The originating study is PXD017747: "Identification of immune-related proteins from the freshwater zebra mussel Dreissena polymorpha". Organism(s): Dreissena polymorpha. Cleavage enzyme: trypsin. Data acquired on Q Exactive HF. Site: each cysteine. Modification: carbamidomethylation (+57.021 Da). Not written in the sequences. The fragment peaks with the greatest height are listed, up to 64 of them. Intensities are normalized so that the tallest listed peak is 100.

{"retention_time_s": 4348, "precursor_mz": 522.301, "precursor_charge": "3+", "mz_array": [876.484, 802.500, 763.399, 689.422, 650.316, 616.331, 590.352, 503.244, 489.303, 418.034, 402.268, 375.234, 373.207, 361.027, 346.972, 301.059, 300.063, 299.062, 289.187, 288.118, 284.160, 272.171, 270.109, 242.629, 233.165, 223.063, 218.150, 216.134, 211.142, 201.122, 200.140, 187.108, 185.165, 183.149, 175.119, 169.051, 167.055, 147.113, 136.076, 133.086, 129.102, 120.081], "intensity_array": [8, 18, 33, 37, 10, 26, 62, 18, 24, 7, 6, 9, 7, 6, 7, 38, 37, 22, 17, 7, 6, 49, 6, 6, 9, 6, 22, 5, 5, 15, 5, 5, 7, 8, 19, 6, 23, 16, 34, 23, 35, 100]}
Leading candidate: SKDTAIFLVTSLAAK (confidence 0.99)
Modifications: none
Molecular formula: C71H121N17O22
Share of listed intensity explained: 58%
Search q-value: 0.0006
Protein match: Exportin-2 (DPMN_084374, A0A9D4BBY9)
Protein positions: 70-84
Organism: Dreissena polymorpha
Peak labels:
120.08 → immonium F
590.35 → y6
689.42 → y7
129.10 → y1-H2O
763.40 → b7
616.33 → b6
489.30 → y5
218.15 → y2
802.50 → y8
503.24 → b5
289.19 → y3
147.11 → y1
201.12 → y2-NH3
876.48 → b8
288.12 → int(DTA)
373.21 → int(TSLA)
402.27 → y4
270.11 → int(DTA-H2O)
216.13 → b2
200.14 → y2-H2O